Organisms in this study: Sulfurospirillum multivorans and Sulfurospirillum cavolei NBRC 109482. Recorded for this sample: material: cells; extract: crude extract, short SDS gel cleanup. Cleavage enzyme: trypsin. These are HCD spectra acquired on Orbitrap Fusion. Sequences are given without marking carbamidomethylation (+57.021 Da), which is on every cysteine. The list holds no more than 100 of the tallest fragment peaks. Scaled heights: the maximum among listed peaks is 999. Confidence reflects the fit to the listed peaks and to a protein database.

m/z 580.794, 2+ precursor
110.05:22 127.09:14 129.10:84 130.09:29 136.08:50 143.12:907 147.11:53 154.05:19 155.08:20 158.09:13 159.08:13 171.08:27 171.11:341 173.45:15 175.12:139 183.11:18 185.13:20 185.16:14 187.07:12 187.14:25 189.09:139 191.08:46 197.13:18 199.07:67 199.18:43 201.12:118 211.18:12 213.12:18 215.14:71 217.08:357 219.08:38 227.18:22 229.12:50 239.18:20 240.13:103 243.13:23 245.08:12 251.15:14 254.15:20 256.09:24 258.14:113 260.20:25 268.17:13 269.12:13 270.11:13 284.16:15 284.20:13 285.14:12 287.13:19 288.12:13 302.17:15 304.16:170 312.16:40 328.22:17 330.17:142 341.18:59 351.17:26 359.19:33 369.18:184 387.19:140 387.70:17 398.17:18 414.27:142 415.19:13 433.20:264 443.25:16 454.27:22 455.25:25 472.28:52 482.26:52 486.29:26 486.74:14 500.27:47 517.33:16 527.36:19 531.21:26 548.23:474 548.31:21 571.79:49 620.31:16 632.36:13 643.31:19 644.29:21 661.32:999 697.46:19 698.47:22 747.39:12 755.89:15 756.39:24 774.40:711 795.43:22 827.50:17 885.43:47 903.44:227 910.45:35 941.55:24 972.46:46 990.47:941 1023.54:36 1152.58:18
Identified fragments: [(175.12, "y1"), (304.16, "y2"), (433.20, "y3"), (548.23, "y4"), (661.32, "y5"), (774.40, "y6"), (387.70, "y6²⁺"), (903.44, "y7"), (990.47, "y8"), (171.11, "b2"), (258.14, "b3"), (387.19, "b4"), (500.27, "b5"), (158.09, "y1-NH3"), (287.13, "y2-NH3"), (415.19, "y3-H2O"), (531.21, "y4-NH3"), (643.31, "y5-H2O"), (644.29, "y5-NH3"), (756.39, "y6-H2O"), (885.43, "y7-H2O"), (972.46, "y8-H2O"), (486.74, "y8-H2O²⁺"), (240.13, "b3-H2O"), (369.18, "b4-H2O"), (482.26, "b5-H2O"), (143.12, "a2"), (359.19, "a4"), (472.28, "a5"), (571.79, "parent-H2O²⁺"), (183.11, "internal IS-H2O"), (189.09, "internal SE-CO"), (199.07, "internal SE-H2O"), (199.18, "internal II-CO"), (201.12, "internal IS"), (215.14, "internal EI-CO"), (217.08, "internal SE"), (227.18, "internal II"), (229.12, "internal ID"), (243.13, "internal EI"), (245.08, "internal DE"), (312.16, "internal ISE-H2O"), (330.17, "internal ISE"), (443.25, "internal ISEI")]
Suggested sequence: GISEIIDEER, 99%
PTMs: none; Theoretical neutral mass: 1159.5721 Da; Matched intensity: 84%; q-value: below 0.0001; Observed mass: 1159.573 Da; Order not fixed by the main ion series: G1-I2